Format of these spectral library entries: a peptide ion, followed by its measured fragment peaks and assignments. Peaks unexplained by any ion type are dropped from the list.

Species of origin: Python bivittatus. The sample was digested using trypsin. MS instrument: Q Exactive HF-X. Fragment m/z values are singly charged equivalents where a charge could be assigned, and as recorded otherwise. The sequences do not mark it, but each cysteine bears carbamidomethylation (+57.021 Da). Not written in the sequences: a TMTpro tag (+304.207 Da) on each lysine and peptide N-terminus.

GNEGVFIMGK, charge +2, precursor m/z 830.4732
m/z: 120.08 height: 8 label: imm. F
m/z: 305.21 height: 9 label: tag ion
m/z: 362.24 height: 6 label: b1
m/z: 451.32 height: 12 label: y1
m/z: 476.28 height: 6 label: b2
m/z: 508.34 height: 27 label: y2
m/z: 577.33 height: 5 label: a3
m/z: 605.32 height: 12 label: b3
m/z: 639.38 height: 27 label: y3
m/z: 662.34 height: 15 label: b4
m/z: 733.42 height: 12 label: a5
m/z: 743.41 height: 2 label: b5-H2O
m/z: 752.47 height: 15 label: y4
m/z: 761.41 height: 30 label: b5
m/z: 821.47 height: 1 label: parent-H2O++
m/z: 880.48 height: 5 label: a6
m/z: 899.54 height: 22 label: y5
m/z: 908.48 height: 37 label: b6
m/z: 993.57 height: 4 label: a7
m/z: 998.60 height: 3 label: y6
m/z: 1021.56 height: 29 label: b7
m/z: 1055.62 height: 11 label: y7
m/z: 1152.60 height: 17 label: b8
m/z: 1184.67 height: 4 label: y8
m/z: 1209.63 height: 4 label: b9
m/z: 1298.72 height: 2 label: y9
m/z: 1659.94 height: 100 label: parent
Certainty: very strong, 99%

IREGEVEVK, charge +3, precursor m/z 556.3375
m/z: 305.21 height: 7 label: tag ion
m/z: 418.30 height: 6 label: b1
m/z: 451.32 height: 22 label: y1
m/z: 550.39 height: 14 label: y2
m/z: 574.40 height: 4 label: b2
m/z: 679.43 height: 9 label: y3
m/z: 686.41 height: 3 label: b3-NH3
m/z: 743.43 height: 6 label: b4-NH3
m/z: 778.50 height: 5 label: y4
m/z: 861.51 height: 8 label: a5
m/z: 872.48 height: 16 label: b5-NH3
m/z: 889.51 height: 23 label: b5
m/z: 960.58 height: 5 label: a6
m/z: 971.55 height: 4 label: b6-NH3
m/z: 988.58 height: 3 label: b6
m/z: 1089.62 height: 16 label: a7
m/z: 1100.59 height: 5 label: b7-NH3
m/z: 1117.62 height: 51 label: b7
m/z: 1188.69 height: 10 label: a8
m/z: 1216.69 height: 14 label: b8
m/z: 1667.00 height: 100 label: parent
Certainty: very strong, 99%

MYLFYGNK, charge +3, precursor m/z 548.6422
m/z: 120.08 height: 75 label: imm. F
m/z: 136.08 height: 100 label: imm. Y
m/z: 193.10 height: 2 label: int. YG-CO
m/z: 221.09 height: 3 label: int. YG
m/z: 283.14 height: 7 label: int. FY-CO
m/z: 305.21 height: 18 label: tag ion
m/z: 311.14 height: 2 label: int. FY
m/z: 408.26 height: 5 label: a1
m/z: 436.25 height: 29 label: b1
m/z: 451.32 height: 25 label: y1
m/z: 565.36 height: 16 label: y2
m/z: 571.32 height: 7 label: a2
m/z: 599.32 height: 62 label: b2
m/z: 605.36 height: 6 label: y3-NH3
m/z: 622.38 height: 43 label: y3
m/z: 684.41 height: 11 label: a3
m/z: 712.40 height: 72 label: b3
m/z: 768.41 height: 2 label: y4-NH3
m/z: 785.45 height: 12 label: y4
m/z: 831.48 height: 9 label: a4
m/z: 859.47 height: 31 label: b4
m/z: 932.51 height: 2 label: y5
Certainty: very strong, 99%

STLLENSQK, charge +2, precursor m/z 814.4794
m/z: 305.21 height: 12 label: tag ion
m/z: 364.25 height: 2 label: a1
m/z: 392.25 height: 11 label: b1
m/z: 451.32 height: 19 label: y1
m/z: 465.30 height: 1 label: a2
m/z: 475.28 height: 2 label: b2-H2O
m/z: 493.29 height: 10 label: b2
m/z: 562.35 height: 3 label: y2-NH3
m/z: 578.38 height: 5 label: a3
m/z: 579.38 height: 6 label: y2
m/z: 588.37 height: 3 label: b3-H2O
m/z: 606.38 height: 17 label: b3
m/z: 666.41 height: 10 label: y3
m/z: 691.47 height: 2 label: a4
m/z: 719.46 height: 15 label: b4
m/z: 763.43 height: 2 label: y4-NH3
m/z: 780.45 height: 13 label: y4
m/z: 805.47 height: 3 label: parent-H2O++
m/z: 820.51 height: 2 label: a5
m/z: 848.50 height: 15 label: b5
m/z: 891.49 height: 2 label: y5-H2O
m/z: 892.47 height: 1 label: y5-NH3
m/z: 909.50 height: 11 label: y5
m/z: 934.55 height: 1 label: a6
m/z: 962.55 height: 9 label: b6
m/z: 1005.55 height: 1 label: y6-NH3
m/z: 1022.58 height: 10 label: y6
m/z: 1031.57 height: 1 label: b7-H2O
m/z: 1049.58 height: 5 label: b7
m/z: 1135.66 height: 4 label: y7
m/z: 1159.63 height: 2 label: b8-H2O
m/z: 1177.64 height: 6 label: b8
m/z: 1236.72 height: 4 label: y8
m/z: 1627.95 height: 100 label: parent
Certainty: very strong, 99%

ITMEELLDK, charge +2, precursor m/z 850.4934
m/z: 305.21 height: 24 label: tag ion
m/z: 390.30 height: 20 label: a1
m/z: 418.30 height: 42 label: b1
m/z: 451.32 height: 54 label: y1
m/z: 491.18 height: 2 label: int. TMEE
m/z: 501.34 height: 2 label: b2-H2O
m/z: 503.22 height: 2 label: int. MEEL
m/z: 519.35 height: 14 label: b2
m/z: 566.35 height: 21 label: y2
m/z: 622.39 height: 3 label: a3
m/z: 632.38 height: 2 label: b3-H2O
m/z: 650.39 height: 10 label: b3
m/z: 679.43 height: 19 label: y3
m/z: 751.44 height: 3 label: a4
m/z: 779.43 height: 19 label: b4
m/z: 792.52 height: 13 label: y4
m/z: 880.48 height: 4 label: a5
m/z: 903.55 height: 2 label: y5-H2O
m/z: 908.47 height: 28 label: b5
m/z: 921.56 height: 8 label: y5
m/z: 993.56 height: 3 label: a6
m/z: 1021.56 height: 27 label: b6
m/z: 1050.60 height: 8 label: y6
m/z: 1134.64 height: 13 label: b7
m/z: 1181.64 height: 5 label: y7
m/z: 1249.67 height: 23 label: b8
m/z: 1282.69 height: 18 label: y8
m/z: 1699.98 height: 100 label: parent
Certainty: very strong, 99%

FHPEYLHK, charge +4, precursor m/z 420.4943
m/z: 110.07 height: 100 label: imm. H
m/z: 120.08 height: 4 label: imm. F
m/z: 136.08 height: 4 label: imm. Y
m/z: 199.11 height: 8 label: int. PE-CO
m/z: 227.10 height: 18 label: int. PE
m/z: 235.12 height: 1 label: int. HP
m/z: 251.15 height: 2 label: int. LH
m/z: 265.12 height: 2 label: int. EY-CO
m/z: 293.11 height: 2 label: int. EY
m/z: 305.21 height: 16 label: tag ion
m/z: 390.17 height: 18 label: int. PEY
m/z: 414.21 height: 1 label: int. YLH
m/z: 424.29 height: 18 label: a1
m/z: 432.77 height: 2 label: y4++
m/z: 451.32 height: 33 label: y1
m/z: 452.28 height: 47 label: b1
m/z: 489.75 height: 4 label: b5++
m/z: 497.29 height: 1 label: y5++
m/z: 503.25 height: 3 label: int. PEYL
m/z: 561.35 height: 13 label: a2
m/z: 570.37 height: 2 label: y2-H2O
m/z: 588.38 height: 34 label: y2
m/z: 589.34 height: 26 label: b2
m/z: 640.31 height: 3 label: int. PEYLH
m/z: 686.39 height: 1 label: b3
m/z: 701.46 height: 5 label: y3
m/z: 787.44 height: 10 label: a4
m/z: 815.44 height: 23 label: b4
m/z: 1090.62 height: 10 label: y6
Certainty: very strong, 99%